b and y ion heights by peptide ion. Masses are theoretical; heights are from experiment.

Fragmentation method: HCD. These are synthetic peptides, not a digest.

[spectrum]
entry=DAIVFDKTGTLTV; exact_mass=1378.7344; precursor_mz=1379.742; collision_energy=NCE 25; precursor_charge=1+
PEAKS
(300.155, 4019) <b3>
(399.224, 5200) <b4>
(546.292, 2000) <b5>
(661.319, 3228) <b6>
(719.430, 4402) <y7>
(789.414, 2124) <b7>
(834.457, 3647) <y8>
(890.462, 10000) <b8>
(947.483, 1660) <b9>
(981.525, 2045) <y9>
(1048.531, 6724) <b10>
(1080.594, 1934) <y10>
(1161.615, 8701) <b11>
(1262.663, 5342) <b12>
(1264.715, 2246) <y12>

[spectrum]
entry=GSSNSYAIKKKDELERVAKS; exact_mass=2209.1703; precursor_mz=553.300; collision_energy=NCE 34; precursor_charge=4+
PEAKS
(106.050, 3723) <y1>
(145.061, 6235) <b2>
(234.145, 1740) <y2>
(268.164, 240) <y7(3+)>
(280.679, 216) <y5(2+)>
(305.182, 457) <y3>
(392.219, 223) <y10(3+)>
(401.743, 748) <y7(2+)>
(404.250, 255) <y4>
(434.917, 614) <y11(3+)>
(466.264, 1555) <y8(2+)>
(477.616, 1080) <y12(3+)>
(515.310, 1083) <y13(3+)>
(518.775, 342) <b10(2+)>
(523.777, 1153) <y9(2+)>
(538.989, 3098) <y14(3+)>
(560.352, 631) <y5>
(587.825, 2876) <y10(2+)>
(593.344, 5786) <y15(3+)>
(622.355, 9390) <y16(3+)>
(651.872, 3601) <y11(2+)>
(660.369, 7617) <y17(3+)>
(689.380, 10000) <y18(3+)>
(689.394, 10000) <y6>
(702.383, 362) <b19(3+)>
(715.920, 4014) <y12(2+)>
(718.390, 345) <y19(3+)>
(772.462, 2622) <y13(2+)>
(802.478, 1163) <y7>
(807.981, 5205) <y14(2+)>
(889.512, 2661) <y15(2+)>
(931.521, 1277) <y8>
(933.028, 2476) <y16(2+)>
(1046.548, 1597) <y9>
(1174.643, 955) <y10>
(1302.738, 469) <y11>

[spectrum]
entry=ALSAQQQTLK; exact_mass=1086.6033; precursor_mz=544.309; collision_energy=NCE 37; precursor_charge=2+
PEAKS
(147.113, 3030) <y1>
(185.128, 8462) <b2>
(260.197, 1796) <y2>
(272.160, 1986) <b3>
(343.198, 423) <b4>
(361.245, 3655) <y3>
(373.214, 338) <y6(2+)>
(408.732, 153) <y7(2+)>
(452.248, 61) <y8(2+)>
(489.303, 2898) <y4>
(617.362, 3696) <y5>
(745.420, 3594) <y6>
(816.457, 3313) <y7>
(903.489, 10000) <y8>
(1016.573, 173) <y9>

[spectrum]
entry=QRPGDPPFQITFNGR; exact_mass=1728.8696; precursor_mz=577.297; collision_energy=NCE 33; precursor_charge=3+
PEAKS
(175.119, 1081) <y1>
(232.140, 319) <y2>
(277.638, 907) <b5(2+)>
(285.167, 1321) <b2>
(297.653, 347) <y5(2+)>
(326.164, 2319) <b6(2+)>
(346.183, 1003) <y3>
(374.690, 3848) <b7(2+)>
(448.225, 1266) <b8(2+)>
(493.252, 3347) <y4>
(512.254, 1611) <b9(2+)>
(540.285, 405) <y9(2+)>
(554.268, 10000) <b5>
(588.812, 2905) <y10(2+)>
(594.299, 9287) <y5>
(651.321, 3005) <b6>
(707.383, 6104) <y6>
(835.442, 3340) <y7>
(895.442, 1865) <b8>
(982.510, 2042) <y8>
(1023.501, 1151) <b9>
(1079.563, 310) <y9>

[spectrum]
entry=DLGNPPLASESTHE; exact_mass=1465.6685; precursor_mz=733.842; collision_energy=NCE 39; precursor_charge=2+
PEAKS
(148.060, 2729) <y1>
(229.118, 10000) <b2>
(285.119, 8955) <y2>
(286.140, 4297) <b3>
(386.167, 2360) <y3>
(400.183, 1174) <b4>
(473.199, 2561) <y4>
(485.727, 2401) <y9(2+)>
(497.235, 290) <b5>
(534.254, 4619) <y10(2+)>
(602.242, 876) <y5>
(676.328, 279) <y13(2+)>
(689.274, 3069) <y6>
(760.311, 4292) <y7>
(873.395, 2173) <y8>
(970.448, 4280) <y9>
(1067.500, 4175) <y10>

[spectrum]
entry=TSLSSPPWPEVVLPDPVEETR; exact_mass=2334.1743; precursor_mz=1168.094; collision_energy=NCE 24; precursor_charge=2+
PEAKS
(175.119, 137) <y1>
(189.087, 36) <b2>
(276.167, 128) <y2>
(302.171, 51) <b3>
(389.203, 67) <b4>
(405.209, 123) <y3>
(476.235, 112) <b5>
(534.252, 172) <y4>
(573.288, 135) <b6>
(670.341, 72) <b7>
(730.373, 1150) <y6>
(740.388, 62) <y13(2+)>
(845.400, 92) <y7>
(856.420, 1520) <b8>
(881.954, 68) <y15(2+)>
(930.481, 10000) <y16(2+)>
(942.453, 2529) <y8>
(953.473, 42) <b9>
(973.997, 743) <y17(2+)>
(1017.513, 168) <y18(2+)>
(1055.537, 1372) <y9>
(1074.055, 124) <y19(2+)>
(1082.515, 129) <b10>
(1117.571, 29) <y20(2+)>
(1154.605, 614) <y10>
(1181.584, 251) <b11>
(1253.674, 286) <y11>
(1280.652, 506) <b12>
(1382.716, 69) <y12>
(1393.736, 652) <b13>
(1479.769, 2289) <y13>
(1605.816, 98) <b15>
(1665.848, 30) <y14>
(1762.901, 328) <y15>
(1801.937, 39) <b17>
(1859.954, 484) <y16>